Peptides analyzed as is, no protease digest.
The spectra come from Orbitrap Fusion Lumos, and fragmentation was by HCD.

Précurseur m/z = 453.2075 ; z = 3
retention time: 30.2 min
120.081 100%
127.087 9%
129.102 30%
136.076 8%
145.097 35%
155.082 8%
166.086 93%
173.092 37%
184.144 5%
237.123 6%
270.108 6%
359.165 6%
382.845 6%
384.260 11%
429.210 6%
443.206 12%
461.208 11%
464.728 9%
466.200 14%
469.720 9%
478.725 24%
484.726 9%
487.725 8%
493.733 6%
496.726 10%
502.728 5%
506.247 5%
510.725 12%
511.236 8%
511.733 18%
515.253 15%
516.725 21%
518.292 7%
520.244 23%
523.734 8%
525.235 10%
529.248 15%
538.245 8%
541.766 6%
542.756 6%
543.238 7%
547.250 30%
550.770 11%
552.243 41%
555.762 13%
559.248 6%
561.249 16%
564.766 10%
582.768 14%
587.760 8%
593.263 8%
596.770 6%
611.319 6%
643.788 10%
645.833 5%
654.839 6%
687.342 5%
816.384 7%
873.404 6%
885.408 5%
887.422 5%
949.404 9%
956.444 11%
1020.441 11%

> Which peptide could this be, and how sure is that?
ATDDRKEGM[Oxidation]TAF (0.99)

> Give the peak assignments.
immonium F = 120.081 | y1 = 166.086 | b10-H2O²⁺ = 552.243 | b2 = 173.092 | a2 = 145.097 | b10²⁺ = 561.249 | b9²⁺ = 510.725 | b9 = 1020.441 | b9-CH4SO = 956.444 | y11²⁺ = 643.788 | y8-NH3²⁺ = 469.720 | b2-H2O = 155.082 | y10²⁺ = 593.263 | b11-H2O²⁺ = 587.760 | b7 = 816.384 | b3-H2O = 270.108 | b8 = 873.404 | y2 = 237.123 | b11²⁺ = 596.770 | b5 = 559.248 | b6 = 687.342

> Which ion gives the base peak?
m/z: 120.081 | Ion: immonium F | Description: the immonium ion of phenylalanine